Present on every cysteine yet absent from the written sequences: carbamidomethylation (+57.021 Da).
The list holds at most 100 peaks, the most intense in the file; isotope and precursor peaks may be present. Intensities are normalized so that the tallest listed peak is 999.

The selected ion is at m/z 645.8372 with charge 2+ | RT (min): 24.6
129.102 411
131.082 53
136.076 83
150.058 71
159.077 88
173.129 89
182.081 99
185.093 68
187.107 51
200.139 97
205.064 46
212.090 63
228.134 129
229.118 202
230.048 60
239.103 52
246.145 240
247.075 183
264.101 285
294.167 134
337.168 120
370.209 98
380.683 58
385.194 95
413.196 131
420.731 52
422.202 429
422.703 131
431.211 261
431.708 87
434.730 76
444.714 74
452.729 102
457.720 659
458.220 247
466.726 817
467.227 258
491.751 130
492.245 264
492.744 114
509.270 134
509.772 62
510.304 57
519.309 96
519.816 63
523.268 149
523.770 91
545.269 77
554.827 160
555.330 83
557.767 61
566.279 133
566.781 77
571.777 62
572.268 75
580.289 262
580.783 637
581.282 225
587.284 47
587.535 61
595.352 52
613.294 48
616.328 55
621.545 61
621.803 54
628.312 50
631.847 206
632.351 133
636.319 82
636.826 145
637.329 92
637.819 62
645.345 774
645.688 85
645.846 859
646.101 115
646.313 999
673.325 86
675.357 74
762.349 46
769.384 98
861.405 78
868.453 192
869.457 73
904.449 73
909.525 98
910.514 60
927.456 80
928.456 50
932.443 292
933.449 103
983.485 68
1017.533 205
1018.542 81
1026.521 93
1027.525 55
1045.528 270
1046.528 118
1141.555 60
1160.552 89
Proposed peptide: RHHNQSTAINL
Assignment confidence: 99%
Mods: none
Formula: C53H87N21O17
Theoretical neutral mass: 1289.6589 Da
Explained intensity: 38%
Backbone bonds with an ion: 8 of 10
From protein: Eukaryotic translation initiation factor 3 subunit A (EIF3A, Q14152)
Location: 210-220
Measured neutral mass: 1289.660 Da
Stretches of unproven order: R1-H2, H3-N4
Annotated peaks: y2-18 228.134, y2-17 229.118, y2 246.145, b2 294.167, b5^2 337.168, b6^2 380.683, b7-18^2 422.202, b7-18^2 13C 422.703, b7^2 431.211, b8-18^2 457.720, b8-18^2 13C 458.220, b8^2 466.726, b8^2 13C 467.227, b9^2 523.268, b9^2 13C 523.770, b4 545.269, b10-17^2 571.777, b10^2 580.289, precursor-18^2 636.826, precursor-18^2 13C 637.329, b5 673.325, b7 861.405, a8 904.449, b8 932.443, b8 13C 933.449, a9 1017.533, a9 13C 1018.542, b9 1045.528, b9 13C 1046.528, b10-18 1141.555

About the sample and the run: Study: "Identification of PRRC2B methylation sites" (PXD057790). The specimen is from Homo sapiens. The sample: strain: HEK 293T; extract: chymotrypsin digest. Enzyme: chymotrypsin. For these measurements the instrument was Q Exactive and fragmentation was done by HCD.